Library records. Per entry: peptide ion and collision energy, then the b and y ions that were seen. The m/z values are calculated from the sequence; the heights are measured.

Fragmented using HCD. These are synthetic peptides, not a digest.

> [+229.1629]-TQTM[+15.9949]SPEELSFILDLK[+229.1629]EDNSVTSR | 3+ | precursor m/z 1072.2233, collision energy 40
175.12 38 y1
262.15 11 y2
331.22 45 b1
363.20 9 y3
459.28 36 b2
462.27 8 y4
549.30 11 y5
560.32 44 b3
632.84 8 y9++
663.34 100 y6
689.38 73 y10++
707.36 13 b4
746.89 11 y11++
778.37 25 y7
794.39 31 b5
803.44 14 y12++
907.41 21 y8
933.51 7 y14++
977.03 12 y15++
1020.49 6 b7
1033.57 12 y16++
1149.53 14 b8
1211.14 16 y19++
1264.67 13 y9
1377.75 27 y10
1492.78 18 y11
1605.86 19 y12

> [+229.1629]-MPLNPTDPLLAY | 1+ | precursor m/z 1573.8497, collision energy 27
361.21 5 b1
571.35 4 b3
576.34 3 y5
685.39 20 b4
782.44 1 b5
883.49 6 b6
889.47 6 y8
998.52 100 b7
1003.51 2 y9
1095.57 1 b8
1208.65 9 b9
1213.65 15 y11
1321.74 18 b10
1392.78 19 b11

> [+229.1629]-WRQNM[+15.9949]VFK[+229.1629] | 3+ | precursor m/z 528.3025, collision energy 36
262.18 6 y2++
286.68 16 b2++
350.71 6 b3++
376.28 47 y1
407.73 15 b4++
416.25 7 b1
481.25 6 b5++
523.34 100 y2
530.78 3 b6++
584.33 1 y7++
604.32 2 b7++
622.41 34 y3
700.41 3 b3
769.45 4 y4
814.45 4 b4
883.49 1 y5
1060.56 1 b6

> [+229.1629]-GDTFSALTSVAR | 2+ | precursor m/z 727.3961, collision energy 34
175.12 95 y1
246.16 9 y2
287.19 14 b1
345.22 6 y3
402.22 100 b2
432.26 11 y4
503.27 29 b3
533.30 8 y5
646.39 11 y6
650.33 20 b4
717.43 17 y7
737.37 28 b5
804.46 24 y8
808.40 72 b6
921.49 35 b7
951.53 21 y9
1022.54 20 b8
1052.57 72 y10
1109.57 18 b9
1167.60 10 y11
1208.64 9 b10
1279.67 21 b11

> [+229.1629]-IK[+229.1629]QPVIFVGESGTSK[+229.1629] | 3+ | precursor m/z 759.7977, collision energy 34
343.25 12 b1
350.76 8 b2++
376.28 31 y1
414.79 51 b3++
463.31 31 y2
512.85 100 b5++
564.36 8 y3
569.39 59 b6++
621.38 18 y4
642.93 34 b7++
692.46 9 b8++
700.51 7 b2
708.41 25 y5
720.97 4 b9++
785.49 4 b10++
828.57 14 b3
837.45 8 y6
857.52 1 b12++
894.47 42 y7
993.54 15 y8
1024.69 8 b5
1137.78 5 b6
1140.61 13 y9
1253.69 6 y10
1284.84 2 b7
1449.82 3 y12

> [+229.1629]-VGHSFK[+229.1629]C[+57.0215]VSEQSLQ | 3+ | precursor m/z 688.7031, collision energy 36
147.08 100 y1
260.16 22 y2
262.16 9 b3++
305.68 12 b4++
329.24 17 b1
386.26 10 b2
523.32 20 b3
557.84 39 b6++
610.35 10 b4
637.86 33 b7++
687.39 49 b8++
730.91 37 b9++
795.43 72 b10++
859.46 70 b11++
902.97 36 b12++
959.52 6 b13++

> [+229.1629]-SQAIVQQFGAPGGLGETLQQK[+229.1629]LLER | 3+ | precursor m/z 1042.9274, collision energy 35
175.12 25 y1
304.16 5 y2
317.20 9 b1
417.25 6 y3
444.30 2 y5++
445.26 19 b2
508.33 6 y6++
516.30 58 b3
530.33 8 y4
572.36 5 y7++
628.90 5 y8++
629.38 100 b4
679.42 14 y9++
728.45 84 b5
772.45 9 y11++
829.00 6 y12++
856.51 53 b6
857.51 23 y13++
886.02 5 y14++
887.59 5 y5
934.54 98 y15++
970.06 16 y16++
984.57 38 b7
998.57 19 y17++
1015.65 8 y6
1072.11 19 y18++
1131.64 19 b8
1143.70 9 y7
1188.66 28 b9
1200.17 6 y20++
1249.70 12 y21++
1256.79 8 y8
1259.69 41 b10
1306.24 3 y22++
1357.84 14 y9
1476.83 8 b24++
1543.90 20 y11
1714.01 9 y13
1868.08 39 y15
1996.14 9 y17

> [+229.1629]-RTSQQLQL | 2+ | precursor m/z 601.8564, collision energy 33
132.10 2 y1
260.16 11 y2
351.71 5 b4++
373.24 2 y3
386.27 4 b1
415.74 39 b5++
472.28 38 b6++
487.32 1 b2
536.31 100 b7++
574.35 4 b3
702.41 4 b4
830.47 13 b5
943.55 15 b6
1071.61 2 b7

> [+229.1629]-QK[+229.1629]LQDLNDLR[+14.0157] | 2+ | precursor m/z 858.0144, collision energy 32
189.13 18 y1
302.22 100 y2
358.23 5 b1
417.25 2 y3
531.29 2 y4
536.33 8 b5++
592.87 1 b6++
644.37 29 y5
649.90 3 b7++
679.40 3 y9++
707.41 24 b8++
715.49 7 b2
759.40 3 y6
763.95 12 b9++
828.57 5 b3
887.46 3 y7
956.63 4 b4
1000.54 5 y8
1071.66 27 b5
1184.74 2 b6
1298.78 2 b7
1357.80 3 y9
1413.81 48 b8

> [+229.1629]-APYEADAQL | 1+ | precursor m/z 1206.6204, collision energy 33
260.16 3 y2
301.21 95 b1
398.26 10 b2
517.26 1 y5
561.32 22 b3
646.30 2 y6
690.37 57 b4
761.40 21 b5
809.37 1 y7
876.43 100 b6
906.42 18 y8
947.47 26 b7
1075.53 23 b8

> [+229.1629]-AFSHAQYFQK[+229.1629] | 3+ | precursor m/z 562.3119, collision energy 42
301.21 23 b1
336.69 100 b4++
372.21 27 b5++
376.28 40 y1
436.23 17 b6++
448.28 29 b2
504.33 23 y2
535.31 67 b3
651.40 17 y3
672.37 11 b4
743.40 7 b5
814.47 8 y4
942.52 2 y5

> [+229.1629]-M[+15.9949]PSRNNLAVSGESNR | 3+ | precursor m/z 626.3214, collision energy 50
175.12 100 y1
289.16 11 y2
376.19 52 y3
377.21 23 b1
473.24 6 b6++
505.24 6 y4
529.78 3 b7++
561.29 2 b3
562.26 23 y5
565.30 4 b8++
649.29 63 y6
658.84 6 y12++
748.36 42 y7
750.88 9 y14++
751.39 16 b12++
819.40 60 y8
932.48 18 y9
1046.52 13 y10
1160.57 15 y11

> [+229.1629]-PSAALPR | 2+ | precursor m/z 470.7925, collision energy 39
175.12 38 y1
272.17 26 y2
385.26 4 y3
414.26 9 b2
456.29 8 y4
485.29 37 b3
527.33 8 y5
556.33 100 b4
614.36 13 y6
669.41 51 b5

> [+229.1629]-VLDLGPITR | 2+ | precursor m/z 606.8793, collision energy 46
175.12 58 y1
276.17 10 y2
329.24 39 b1
389.25 1 y3
442.32 15 b2
486.30 8 y4
543.32 13 y5
557.35 100 b3
656.41 72 y6
670.43 17 b4
727.46 64 b5
771.44 6 y7
824.51 2 b6
884.52 7 y8